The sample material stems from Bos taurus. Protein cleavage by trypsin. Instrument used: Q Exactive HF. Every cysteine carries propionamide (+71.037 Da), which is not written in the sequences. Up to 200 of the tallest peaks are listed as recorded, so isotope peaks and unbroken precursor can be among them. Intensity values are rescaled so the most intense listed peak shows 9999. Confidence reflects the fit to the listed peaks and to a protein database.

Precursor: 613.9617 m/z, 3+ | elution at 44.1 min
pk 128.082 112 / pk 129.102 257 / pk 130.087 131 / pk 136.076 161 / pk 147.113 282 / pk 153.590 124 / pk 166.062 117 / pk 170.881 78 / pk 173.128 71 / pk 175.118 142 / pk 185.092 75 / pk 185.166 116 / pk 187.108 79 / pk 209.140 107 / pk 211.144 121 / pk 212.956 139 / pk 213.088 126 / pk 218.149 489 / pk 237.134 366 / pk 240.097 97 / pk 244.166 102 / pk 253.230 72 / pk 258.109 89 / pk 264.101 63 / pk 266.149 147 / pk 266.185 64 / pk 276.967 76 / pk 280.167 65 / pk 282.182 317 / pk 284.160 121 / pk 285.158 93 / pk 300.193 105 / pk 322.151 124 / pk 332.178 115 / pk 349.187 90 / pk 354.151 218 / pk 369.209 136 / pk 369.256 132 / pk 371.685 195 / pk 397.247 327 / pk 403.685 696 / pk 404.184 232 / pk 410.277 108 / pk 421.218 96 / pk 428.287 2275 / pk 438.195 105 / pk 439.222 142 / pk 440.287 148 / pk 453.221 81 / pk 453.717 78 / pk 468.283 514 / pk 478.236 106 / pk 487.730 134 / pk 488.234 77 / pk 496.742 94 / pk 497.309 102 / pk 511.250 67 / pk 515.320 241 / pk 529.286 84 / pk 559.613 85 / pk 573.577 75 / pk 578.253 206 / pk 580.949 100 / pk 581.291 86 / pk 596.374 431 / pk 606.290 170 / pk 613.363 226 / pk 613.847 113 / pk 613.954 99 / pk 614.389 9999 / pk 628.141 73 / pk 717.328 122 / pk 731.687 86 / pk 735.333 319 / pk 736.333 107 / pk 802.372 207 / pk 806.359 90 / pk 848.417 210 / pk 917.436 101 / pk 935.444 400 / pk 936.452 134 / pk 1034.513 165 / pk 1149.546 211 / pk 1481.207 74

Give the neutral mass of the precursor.
Subtract 1.00728 from the m/z and multiply the result by 3: 1838.863 Da.

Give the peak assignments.
129.102 → y_1-H2O
130.087 → y_1-NH3
147.113 → y_1
209.140 → a_2
218.149 → y_2
237.134 → b_2
282.182 → internal VSL-H2O
300.193 → internal VSL
349.187 → y_3
403.685 → b_7 2+
404.184 → b_7 2+ 13C
453.221 → b_8 2+
478.236 → y_4
487.730 → b_9-H2O 2+
488.234 → b_9-H2O 2+ 13C
496.742 → b_9 2+
578.253 → b_5
606.290 → y_5
717.328 → y_6-H2O
735.333 → y_6
736.333 → y_6 13C
802.372 → y_14 2+
806.359 → b_7
848.417 → y_7
917.436 → y_8-H2O
935.444 → y_8
936.452 → y_8 13C
1034.513 → y_9
1149.546 → y_10

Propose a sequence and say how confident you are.
VHM(ox)GHLDVSLEQEMAK
Match confidence: 99%

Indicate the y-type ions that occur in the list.
y1, y2, y3, y4, y5, y6, y7, y8, y9, y10 and y14.

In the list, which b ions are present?
b2, b5, b7, b8 and b9.

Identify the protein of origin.
Acetyl-coenzyme A synthetase (ACSS1, A4FUC5), residues 244 to 259; it is shared, with other genes numbering 1.